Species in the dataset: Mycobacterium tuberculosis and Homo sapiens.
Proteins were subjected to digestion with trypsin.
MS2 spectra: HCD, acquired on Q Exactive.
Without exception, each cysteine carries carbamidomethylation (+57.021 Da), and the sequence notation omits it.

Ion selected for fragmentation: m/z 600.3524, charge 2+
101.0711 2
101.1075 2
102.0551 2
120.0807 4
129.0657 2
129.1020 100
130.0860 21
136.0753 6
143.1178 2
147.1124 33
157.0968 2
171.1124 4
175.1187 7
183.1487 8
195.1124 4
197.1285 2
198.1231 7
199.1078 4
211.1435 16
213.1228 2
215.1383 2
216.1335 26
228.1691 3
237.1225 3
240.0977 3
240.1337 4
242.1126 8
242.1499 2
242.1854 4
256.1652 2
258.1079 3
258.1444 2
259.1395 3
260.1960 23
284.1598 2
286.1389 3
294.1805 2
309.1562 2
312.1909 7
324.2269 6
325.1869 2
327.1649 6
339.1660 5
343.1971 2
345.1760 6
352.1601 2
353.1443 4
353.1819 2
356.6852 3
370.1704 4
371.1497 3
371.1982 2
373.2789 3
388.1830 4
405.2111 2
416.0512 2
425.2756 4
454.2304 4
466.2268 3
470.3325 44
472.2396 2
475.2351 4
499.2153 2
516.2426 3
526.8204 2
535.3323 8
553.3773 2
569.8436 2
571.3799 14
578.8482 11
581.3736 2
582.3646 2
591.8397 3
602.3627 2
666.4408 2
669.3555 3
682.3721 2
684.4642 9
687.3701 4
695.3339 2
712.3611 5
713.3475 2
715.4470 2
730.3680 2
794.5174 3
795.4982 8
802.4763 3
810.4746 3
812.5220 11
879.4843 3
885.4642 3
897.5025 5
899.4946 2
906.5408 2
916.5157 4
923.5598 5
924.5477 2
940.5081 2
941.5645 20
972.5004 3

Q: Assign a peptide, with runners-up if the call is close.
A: [Carbamyl]-SKEQLTPLIK, fairly confident, 85%; or none of these, doubtful, 15%

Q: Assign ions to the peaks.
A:
- 101.0711: Q immonium
- 101.1075: K immonium
- 102.0551: E immonium
- 129.1020: y1-H2O
- 130.0860: y1-NH3
- 147.1124: y1
- 171.1124: int. TP-CO
- 183.1487: int. PL-CO
- 197.1285: int. LT-H2O
- 199.1078: int. TP
- 211.1435: int. PL
- 215.1383: int. LT
- 240.0977: int. EQ-H2O
- 240.1337: int. KE-H2O
- 242.1126: b2-NH3
- 242.1499: int. QL
- 242.1854: y2-H2O
- 258.1079: int. EQ
- 258.1444: int. KE
- 259.1395: b2
- 260.1960: y2
- 294.1805: int. LTP-H2O
- 312.1909: int. LTP
- 324.2269: int. PLI
- 325.1869: int. QLT-H2O
- 343.1971: int. QLT
- 356.6852: b6-H2O++
- 370.1704: b3-H2O
- 373.2789: y3
- 388.1830: b3
- 405.2111: b7-H2O++
- 425.2756: int. LTPL
- 470.3325: y4
- 472.2396: int. EQLT
- 499.2153: b4-NH3
- 516.2426: b4
- 526.8204: y9-NH3++
- 535.3323: y9++
- 571.3799: y5
- 591.8397: precursor-NH3++
- 684.4642: y6
- 712.3611: b6-H2O
- 713.3475: b6-NH3
- 730.3680: b6
- 794.5174: y7-H2O
- 795.4982: y7-NH3
- 812.5220: y7
- 923.5598: y8-H2O
- 940.5081: b8
- 941.5645: y8